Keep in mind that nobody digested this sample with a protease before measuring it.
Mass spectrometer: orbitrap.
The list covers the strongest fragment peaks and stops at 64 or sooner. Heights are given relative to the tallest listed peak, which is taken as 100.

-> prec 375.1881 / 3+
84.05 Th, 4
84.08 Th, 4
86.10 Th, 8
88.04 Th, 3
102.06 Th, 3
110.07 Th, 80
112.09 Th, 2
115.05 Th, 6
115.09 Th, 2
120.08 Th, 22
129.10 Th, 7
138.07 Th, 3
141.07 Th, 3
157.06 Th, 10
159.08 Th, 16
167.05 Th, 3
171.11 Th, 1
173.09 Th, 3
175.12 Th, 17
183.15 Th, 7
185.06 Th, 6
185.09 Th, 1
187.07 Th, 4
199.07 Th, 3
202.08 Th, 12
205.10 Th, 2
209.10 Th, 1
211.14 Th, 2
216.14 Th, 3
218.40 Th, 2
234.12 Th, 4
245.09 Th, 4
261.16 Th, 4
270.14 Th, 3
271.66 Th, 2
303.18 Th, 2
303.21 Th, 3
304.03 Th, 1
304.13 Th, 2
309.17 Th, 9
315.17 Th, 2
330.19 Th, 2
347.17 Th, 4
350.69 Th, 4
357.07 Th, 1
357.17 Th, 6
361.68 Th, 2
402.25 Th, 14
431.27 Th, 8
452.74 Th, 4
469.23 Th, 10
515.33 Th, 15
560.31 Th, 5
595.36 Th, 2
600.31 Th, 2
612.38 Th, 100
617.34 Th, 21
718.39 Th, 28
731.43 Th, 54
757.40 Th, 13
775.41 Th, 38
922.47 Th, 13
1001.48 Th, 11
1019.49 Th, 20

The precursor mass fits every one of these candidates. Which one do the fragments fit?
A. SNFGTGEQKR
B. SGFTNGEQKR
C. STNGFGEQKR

Result: A, SNFGTGEQKR. Series b and y, matched ions: 11 for A, 7 for B and 7 for C.

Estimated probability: 0.99
Annotation:
84.05	immonium E-H2O
84.08	immonium K-NH3
102.06	immonium E
112.09	immonium R-NH3
120.08	immonium F
175.12	y1
185.06	b2-NH3
202.08	b2
216.14	y3++
271.66	y4-H2O++
303.21	y2
309.17	y5++
350.69	y6-H2O++
431.27	y3
452.74	y8-H2O++
560.31	y4
600.31	y5-NH3
617.34	y5
718.39	y6
757.40	y7-H2O
775.41	y7
922.47	y8
1019.49	y9-NH3